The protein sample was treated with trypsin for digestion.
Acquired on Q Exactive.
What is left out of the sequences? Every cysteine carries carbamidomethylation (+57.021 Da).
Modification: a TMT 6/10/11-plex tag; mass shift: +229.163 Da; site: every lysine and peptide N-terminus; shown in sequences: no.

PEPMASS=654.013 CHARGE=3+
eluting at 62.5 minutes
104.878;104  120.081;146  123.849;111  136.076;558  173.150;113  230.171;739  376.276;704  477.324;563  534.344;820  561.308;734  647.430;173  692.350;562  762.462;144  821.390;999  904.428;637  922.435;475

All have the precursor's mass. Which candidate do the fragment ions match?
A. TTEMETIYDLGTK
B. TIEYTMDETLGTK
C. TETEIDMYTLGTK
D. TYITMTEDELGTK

A
Matched b and y ions stand at 9 for A, 4 for B, 5 for C and 5 for D.

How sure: 0.99
Peak assignments:
| m/z | ion |
|---|---|
| 136.076 | immonium Y |
| 230.171 | tag ion |
| 376.276 | y1 |
| 477.324 | y2 |
| 534.344 | y3 |
| 561.308 | b3 |
| 647.430 | y4 |
| 692.350 | b4 |
| 762.462 | y5 |
| 821.390 | b5 |
| 904.428 | b6-H2O |
| 922.435 | b6 |